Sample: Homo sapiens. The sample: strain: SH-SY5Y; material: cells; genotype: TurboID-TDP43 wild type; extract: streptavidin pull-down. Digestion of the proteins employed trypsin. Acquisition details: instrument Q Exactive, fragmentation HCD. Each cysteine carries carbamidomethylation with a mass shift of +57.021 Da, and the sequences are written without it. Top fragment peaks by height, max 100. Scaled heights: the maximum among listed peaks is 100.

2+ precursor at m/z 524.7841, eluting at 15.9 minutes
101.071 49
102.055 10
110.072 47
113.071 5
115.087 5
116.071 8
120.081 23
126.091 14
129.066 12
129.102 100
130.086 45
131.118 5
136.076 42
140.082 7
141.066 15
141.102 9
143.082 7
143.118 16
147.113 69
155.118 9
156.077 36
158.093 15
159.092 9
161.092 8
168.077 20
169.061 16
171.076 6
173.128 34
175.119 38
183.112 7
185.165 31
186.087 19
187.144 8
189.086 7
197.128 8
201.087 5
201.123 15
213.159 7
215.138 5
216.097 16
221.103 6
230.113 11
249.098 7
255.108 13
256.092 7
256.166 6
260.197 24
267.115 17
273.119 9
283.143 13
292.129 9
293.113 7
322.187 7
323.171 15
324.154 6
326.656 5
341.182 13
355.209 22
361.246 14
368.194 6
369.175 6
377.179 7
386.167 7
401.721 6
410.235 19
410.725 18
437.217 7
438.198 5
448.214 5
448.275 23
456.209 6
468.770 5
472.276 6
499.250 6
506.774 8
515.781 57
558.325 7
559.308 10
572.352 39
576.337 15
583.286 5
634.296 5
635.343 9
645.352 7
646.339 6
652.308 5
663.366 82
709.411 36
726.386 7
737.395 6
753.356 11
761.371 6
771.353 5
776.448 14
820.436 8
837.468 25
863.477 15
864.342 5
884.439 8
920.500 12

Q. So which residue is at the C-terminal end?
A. Lysine [K].

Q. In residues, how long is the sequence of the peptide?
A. It contains 10 residues.

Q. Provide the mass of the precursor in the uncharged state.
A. Neutral mass = 2 × (m/z − 1.00728) = 1047.554 Da.

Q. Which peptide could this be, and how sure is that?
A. QGSLSQSTLK
Probability correct: 0.99

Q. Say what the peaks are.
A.
- y1-H2O, 129.102
- y6, 663.366
- y1, 147.113
- precursor-H2O++, 515.781
- a1, 101.071
- y1-NH3, 130.086
- y2, 260.197
- y4, 448.275
- b2-H2O, 168.077
- b2, 186.087
- b2-NH3, 169.061
- a2, 158.093
- y8, 863.477
- y5, 576.337
- y7, 776.448
- y3, 361.246
- b3-H2O, 255.108
- y9, 920.500
- y5-NH3, 559.308
- b3, 273.119
- b9-H2O, 884.439
- y5-H2O, 558.325
- b3-NH3, 256.092
- y6-H2O, 645.352
- b5-NH3, 456.209
- b4-NH3, 369.175
- y6-NH3, 646.339
- b4-H2O, 368.194
- b8-H2O, 771.353
- b6-H2O, 583.286